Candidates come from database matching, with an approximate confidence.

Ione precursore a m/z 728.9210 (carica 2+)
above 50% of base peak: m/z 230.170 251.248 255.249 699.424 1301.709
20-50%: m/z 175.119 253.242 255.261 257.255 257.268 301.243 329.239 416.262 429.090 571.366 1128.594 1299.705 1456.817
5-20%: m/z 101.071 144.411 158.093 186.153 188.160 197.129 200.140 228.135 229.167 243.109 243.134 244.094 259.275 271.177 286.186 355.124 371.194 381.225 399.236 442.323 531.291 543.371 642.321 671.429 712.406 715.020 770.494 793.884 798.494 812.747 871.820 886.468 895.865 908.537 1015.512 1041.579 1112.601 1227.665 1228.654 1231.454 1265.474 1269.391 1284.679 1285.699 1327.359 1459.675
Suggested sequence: (+229.16)-VLEQVQDQLR
Match probability: 99%
Next best: none close
Mods: a TMT 6/10/11-plex tag on the N-terminus
Elemental formula: C60[13C]4H110N17[15N]O20
Theoretical neutral mass: 1455.8248 Da
Explained intensity: 42%
Source protein: Sterol O-acyltransferase 2 (A0A3Q2FQG4)
Protein positions: 5-14
Taxon: Cyprinodon variegatus
Precursor neutral mass: 1455.827 Da
Fragment matches:
| m/z | ion |
|---|---|
| 101.071 | Imm-Q |
| 158.093 | y1-NH3 |
| 175.119 | y1 |
| 230.170 | intact tag |
| 271.177 | y2-NH3 |
| 301.243 | a1 |
| 329.239 | b1 |
| 371.194 | int. LEQ |
| 399.236 | y3-NH3 |
| 416.262 | y3 |
| 442.323 | b2 |
| 531.291 | y4 |
| 543.371 | a3 |
| 571.366 | b3 |
| 642.321 | y5-NH3 |
| 671.429 | a4 |
| 699.424 | b4 |
| 770.494 | a5 |
| 798.494 | b5 |
| 886.468 | y7 |
| 908.537 | b6-H2O |
| 1015.512 | y8 |
| 1041.579 | b7 |
| 1128.594 | y9 |

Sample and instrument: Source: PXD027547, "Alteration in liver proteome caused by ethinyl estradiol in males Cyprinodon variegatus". The biological material was derived from Cyprinodon variegatus. Sample conditions: run type: fraction series; material: liver; sex: male; TMT mix: 5 ethinyl estradiol 100 ng/L pools and 5 solvent control (DMSO) pools; time: 7 days exposure. Protease used: trypsin. Note that the instrument was LTQ Orbitrap Elite.